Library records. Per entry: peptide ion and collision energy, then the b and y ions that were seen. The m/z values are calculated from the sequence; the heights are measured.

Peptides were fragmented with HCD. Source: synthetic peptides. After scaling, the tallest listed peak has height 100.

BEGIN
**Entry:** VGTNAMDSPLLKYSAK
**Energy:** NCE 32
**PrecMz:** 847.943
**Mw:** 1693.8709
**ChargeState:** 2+
# mz,Rel. Int.,assignment
147.113,23,y1
157.097,13,b2
218.150,20,y2
258.145,12,b3
305.182,40,y3
372.188,12,b4
443.225,31,b5
460.284,4,y8^2
468.245,63,y4
503.800,5,y9^2
561.314,2,y10^2
574.265,10,b6
596.340,52,y5
626.834,9,y11^2
662.352,10,y12^2
689.292,12,b7
709.424,22,y6
719.374,25,y13^2
769.898,24,y14^2
776.324,5,b8
798.409,31,y15^2
822.508,7,y7
919.561,72,y8
986.461,6,b10
1006.593,84,y9
1099.545,7,b11
1121.620,100,y10
1252.661,88,y11
1323.698,40,y12
1390.703,8,b13
1437.741,11,y13
1477.736,2,b14
1538.788,4,y14
1548.773,3,b15
END

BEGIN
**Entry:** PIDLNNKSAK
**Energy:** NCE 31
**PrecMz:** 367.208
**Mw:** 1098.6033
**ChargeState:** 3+
# mz,Rel. Int.,assignment
147.113,59,y1
211.144,27,b2
218.150,21,y2
274.164,4,y5^2
305.182,68,y3
326.171,100,b3
331.185,14,y6^2
387.727,34,y7^2
433.277,23,y4
439.255,22,b4
441.738,4,b8^2
445.241,46,y8^2
477.256,4,b9^2
501.783,21,y9^2
547.320,31,y5
553.298,6,b5
661.363,59,y6
774.447,25,y7
889.474,34,y8
END

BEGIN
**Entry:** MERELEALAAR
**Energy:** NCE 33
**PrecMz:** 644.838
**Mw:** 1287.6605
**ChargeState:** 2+
# mz,Rel. Int.,assignment
175.119,100,y1
261.090,18,b2
317.193,18,y3
417.191,18,b3
430.277,9,y4
501.314,45,y5
514.796,82,y9^2
630.357,27,y6
743.441,36,y7
788.361,27,b6
859.398,27,b7
872.484,45,y8
972.482,27,b8
1043.519,27,b9
1114.556,18,b10
END